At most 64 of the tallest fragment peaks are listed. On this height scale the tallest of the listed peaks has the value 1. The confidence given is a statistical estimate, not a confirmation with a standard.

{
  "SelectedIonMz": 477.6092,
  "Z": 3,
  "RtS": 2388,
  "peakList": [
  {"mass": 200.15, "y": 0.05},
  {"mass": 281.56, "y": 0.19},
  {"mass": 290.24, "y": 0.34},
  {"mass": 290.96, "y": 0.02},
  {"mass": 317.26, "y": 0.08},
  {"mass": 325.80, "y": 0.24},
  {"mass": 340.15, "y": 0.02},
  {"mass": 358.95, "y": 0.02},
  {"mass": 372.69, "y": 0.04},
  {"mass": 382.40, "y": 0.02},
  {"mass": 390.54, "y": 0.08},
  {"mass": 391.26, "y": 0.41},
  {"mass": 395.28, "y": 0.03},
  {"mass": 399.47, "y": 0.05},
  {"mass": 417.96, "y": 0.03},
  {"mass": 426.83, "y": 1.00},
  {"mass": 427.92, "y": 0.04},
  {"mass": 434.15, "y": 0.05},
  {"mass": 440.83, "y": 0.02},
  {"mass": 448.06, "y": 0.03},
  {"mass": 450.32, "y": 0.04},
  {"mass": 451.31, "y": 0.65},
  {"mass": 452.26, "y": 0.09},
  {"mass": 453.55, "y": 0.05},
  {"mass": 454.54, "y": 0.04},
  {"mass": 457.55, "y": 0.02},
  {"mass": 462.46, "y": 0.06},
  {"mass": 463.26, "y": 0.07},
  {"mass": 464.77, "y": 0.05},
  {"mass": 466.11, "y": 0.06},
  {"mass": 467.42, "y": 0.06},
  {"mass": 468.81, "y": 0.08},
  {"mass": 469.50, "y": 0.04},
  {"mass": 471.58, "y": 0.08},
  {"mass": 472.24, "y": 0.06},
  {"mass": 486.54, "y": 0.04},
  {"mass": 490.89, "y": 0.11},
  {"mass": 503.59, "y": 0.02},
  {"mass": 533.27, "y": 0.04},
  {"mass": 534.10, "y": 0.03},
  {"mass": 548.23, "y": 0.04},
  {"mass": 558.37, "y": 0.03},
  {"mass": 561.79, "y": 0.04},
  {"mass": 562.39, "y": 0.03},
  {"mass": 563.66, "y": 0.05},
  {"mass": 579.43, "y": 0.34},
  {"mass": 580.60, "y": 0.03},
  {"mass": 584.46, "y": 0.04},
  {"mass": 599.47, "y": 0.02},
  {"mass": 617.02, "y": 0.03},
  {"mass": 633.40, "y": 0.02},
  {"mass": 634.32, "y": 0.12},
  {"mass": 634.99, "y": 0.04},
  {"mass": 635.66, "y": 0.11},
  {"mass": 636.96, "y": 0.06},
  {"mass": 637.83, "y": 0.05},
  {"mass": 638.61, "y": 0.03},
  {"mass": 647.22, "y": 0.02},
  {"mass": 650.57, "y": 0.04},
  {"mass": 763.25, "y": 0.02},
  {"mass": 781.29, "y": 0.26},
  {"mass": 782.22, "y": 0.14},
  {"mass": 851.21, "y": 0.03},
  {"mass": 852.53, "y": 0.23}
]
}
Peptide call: [TMTpro]-AEEFAQK[TMTpro] (0.95)
Chemical formula: C52[13C]14H105N11[15N]4O19
Monoisotopic mass: 1429.8062 Da
Protein: Trans-1,2-dihydrobenzene-1,2-diol dehydrogenase (Dhdh, Q9DBB8)
Taxon: Mus musculus
Precursor neutral mass: 1429.806 Da
Stretches of unproven order: A1-E3
Peaks accounted for: 451.31 y1 +K[TMTpro]; 579.43 y2 +Q; 290.24 y2(2+); 325.80 y3(2+) +A; 634.32 b3 +[TMTpro]-AEE; 781.29 b4 +F; 391.26 b4(2+); 852.53 b5 +A; 426.83 b5(2+); 490.89 b6(2+) +Q; 471.58 precursor-18(3+); 452.26 y1+i; 580.60 y2+i; 782.22 b4+i

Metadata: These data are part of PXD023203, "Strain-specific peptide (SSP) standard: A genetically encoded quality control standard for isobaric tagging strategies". The biological source of the sample is Mus musculus. Digestion enzyme: trypsin. Fragmentation: CID; instrument: Orbitrap Eclipse. Fragments were measured at unit resolution, so match them within 0.5 m/z.